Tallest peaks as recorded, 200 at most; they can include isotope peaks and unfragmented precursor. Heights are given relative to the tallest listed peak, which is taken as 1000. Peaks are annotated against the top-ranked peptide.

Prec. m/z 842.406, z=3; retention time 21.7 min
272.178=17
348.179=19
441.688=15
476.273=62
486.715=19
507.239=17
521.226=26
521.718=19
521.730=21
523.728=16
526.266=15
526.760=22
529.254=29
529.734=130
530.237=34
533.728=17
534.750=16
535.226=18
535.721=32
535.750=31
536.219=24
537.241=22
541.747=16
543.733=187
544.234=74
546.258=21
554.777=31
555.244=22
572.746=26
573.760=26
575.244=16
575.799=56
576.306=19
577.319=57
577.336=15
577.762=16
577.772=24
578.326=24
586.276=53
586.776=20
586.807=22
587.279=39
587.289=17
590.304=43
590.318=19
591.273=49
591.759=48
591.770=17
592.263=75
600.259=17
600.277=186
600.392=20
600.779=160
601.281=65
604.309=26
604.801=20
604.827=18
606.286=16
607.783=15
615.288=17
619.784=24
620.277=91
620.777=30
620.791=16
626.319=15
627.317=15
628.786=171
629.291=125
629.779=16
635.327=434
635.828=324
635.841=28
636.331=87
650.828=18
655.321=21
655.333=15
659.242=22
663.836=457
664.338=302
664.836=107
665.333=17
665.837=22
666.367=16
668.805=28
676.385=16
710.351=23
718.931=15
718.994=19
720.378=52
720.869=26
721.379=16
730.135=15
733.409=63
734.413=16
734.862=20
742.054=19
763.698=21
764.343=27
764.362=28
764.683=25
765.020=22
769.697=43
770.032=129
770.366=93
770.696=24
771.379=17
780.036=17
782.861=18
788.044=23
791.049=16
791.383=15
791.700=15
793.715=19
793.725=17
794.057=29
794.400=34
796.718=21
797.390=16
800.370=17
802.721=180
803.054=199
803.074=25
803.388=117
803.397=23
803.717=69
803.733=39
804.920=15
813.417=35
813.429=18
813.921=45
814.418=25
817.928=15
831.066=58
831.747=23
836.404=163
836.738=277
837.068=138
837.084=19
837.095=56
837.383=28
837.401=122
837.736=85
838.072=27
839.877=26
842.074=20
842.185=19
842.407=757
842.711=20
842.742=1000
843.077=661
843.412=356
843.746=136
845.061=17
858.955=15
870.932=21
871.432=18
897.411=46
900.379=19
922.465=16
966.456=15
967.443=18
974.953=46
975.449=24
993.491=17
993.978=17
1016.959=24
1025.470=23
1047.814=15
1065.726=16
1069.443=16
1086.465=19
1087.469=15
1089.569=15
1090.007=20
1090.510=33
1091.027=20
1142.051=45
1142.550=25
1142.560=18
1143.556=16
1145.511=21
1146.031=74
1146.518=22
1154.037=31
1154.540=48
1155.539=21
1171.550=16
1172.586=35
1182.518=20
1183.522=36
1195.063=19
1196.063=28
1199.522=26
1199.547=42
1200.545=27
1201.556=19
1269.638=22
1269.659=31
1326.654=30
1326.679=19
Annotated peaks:
  348.179 y3 +EVT
  476.273 y4 +K
  577.319 y5 +T
  676.385 y6 +V
  733.409 y7 +G
  1172.586 y11
  586.807 y11(2+)
  1269.638 y12 +P
  635.327 y12(2+)
  1326.654 y13 +G
  663.836 y13(2+)
  720.378 y14(2+) +I
  813.417 y15(2+) +W
  870.932 y16(2+) +D
  1142.051 y21(2+)
  900.379 b8
  1086.465 b9 +W
  543.733 b9(2+)
  1199.547 b10 +I
  600.277 b10(2+)
  628.786 b11(2+) +G
  782.861 b14(2+) +PPN
  839.877 b15(2+) +N
  974.953 b18(2+) +NGV
  1025.470 b19(2+) +T
  1154.037 b21(2+) +KE
  626.319 y12-H2O(2+)
  655.321 y13-NH3(2+)
  441.688 b8-H2O(2+)
  1069.443 b9-NH3
  535.226 b9-NH3(2+)
  1182.518 b10-NH3
  591.273 b10-H2O(2+)
  591.759 b10-NH3(2+)
  619.784 b11-H2O(2+)
  620.277 b11-NH3(2+)
  668.805 b12-NH3(2+)
  1016.959 b19-NH3(2+)
  1145.511 b21-NH3(2+)
  1195.063 b22-NH3(2+)
  1171.550 a10
  836.404 p-H2O(3+)
  836.738 p-NH3(3+)
  842.407 p(3+)
  537.241 internal PPNNN
  544.234 b9(2+) iso1
  591.770 b10-H2O(2+) iso1
  600.779 b10(2+) iso1
  601.281 b10(2+) iso2
  620.777 b11-NH3(2+) iso1
  629.291 b11(2+) iso1
  635.828 y12(2+) iso1
  636.331 y12(2+) iso2
  664.338 y13(2+) iso1
  664.836 y13(2+) iso2
  665.333 y13(2+) iso3
  734.413 y7 iso1
  813.921 y15(2+) iso1
  814.418 y15(2+) iso2
  837.068 p-NH3(3+) iso1
  842.742 p(3+) iso1
  843.077 p(3+) iso2
  843.412 p(3+) iso3
  871.432 y16(2+) iso1
  975.449 b18(2+) iso1
  1087.469 b9 iso1
  1142.550 y21(2+) iso1
  1142.560 y21(2+) iso1
  1154.540 b21(2+) iso1
  1200.545 b10 iso1
  1201.556 b10 iso2
Assignment: QNGKDQNDWIGPPNNNGVTKEVT, probability 99%
Explained intensity: 65% | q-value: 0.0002 | Neutral mass: 2524.196 Da

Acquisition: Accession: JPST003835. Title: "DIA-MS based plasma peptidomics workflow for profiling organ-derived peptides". Source species: Mus musculus. Experimental condition: material: pancreas; extract: endogenous peptide extract. Measurement was carried out with no protease digestion. For these measurements the instrument was timsTOF HT.